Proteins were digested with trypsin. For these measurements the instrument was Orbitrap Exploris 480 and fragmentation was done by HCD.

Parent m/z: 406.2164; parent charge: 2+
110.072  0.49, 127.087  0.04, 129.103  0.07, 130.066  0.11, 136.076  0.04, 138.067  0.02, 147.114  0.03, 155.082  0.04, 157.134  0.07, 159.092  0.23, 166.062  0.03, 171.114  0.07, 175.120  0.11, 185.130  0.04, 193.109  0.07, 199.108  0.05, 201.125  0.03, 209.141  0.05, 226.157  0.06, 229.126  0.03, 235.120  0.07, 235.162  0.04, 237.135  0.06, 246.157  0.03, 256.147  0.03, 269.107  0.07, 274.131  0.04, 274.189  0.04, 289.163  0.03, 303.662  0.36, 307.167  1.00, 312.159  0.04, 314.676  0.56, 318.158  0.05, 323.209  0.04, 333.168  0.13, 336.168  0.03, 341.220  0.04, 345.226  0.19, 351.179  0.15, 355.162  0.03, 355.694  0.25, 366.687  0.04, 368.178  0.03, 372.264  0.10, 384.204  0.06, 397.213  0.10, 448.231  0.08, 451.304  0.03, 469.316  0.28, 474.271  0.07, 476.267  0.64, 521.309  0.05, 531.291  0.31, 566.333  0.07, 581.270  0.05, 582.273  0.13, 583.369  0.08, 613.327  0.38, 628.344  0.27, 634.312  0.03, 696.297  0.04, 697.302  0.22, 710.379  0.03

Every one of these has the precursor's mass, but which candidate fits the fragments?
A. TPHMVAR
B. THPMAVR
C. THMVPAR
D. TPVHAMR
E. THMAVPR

TPHMVAR, candidate A. The b and y ions that match come to 10 for A, 7 for B, 4 for C, 6 for D and 3 for E.

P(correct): 0.99
Labelled peaks: 110.07 [imm(H)], 171.11 [a2], 175.12 [y1], 199.11 [b2], 235.12 [internal PH], 246.16 [y2], 269.11 [internal HM], 307.17 [y5²⁺], 318.16 [b3-H2O], 336.17 [b3], 345.23 [y3], 355.69 [y6²⁺], 368.18 [internal HMV], 397.21 [precursor-H2O²⁺], 476.27 [y4], 613.33 [y5], 710.38 [y6]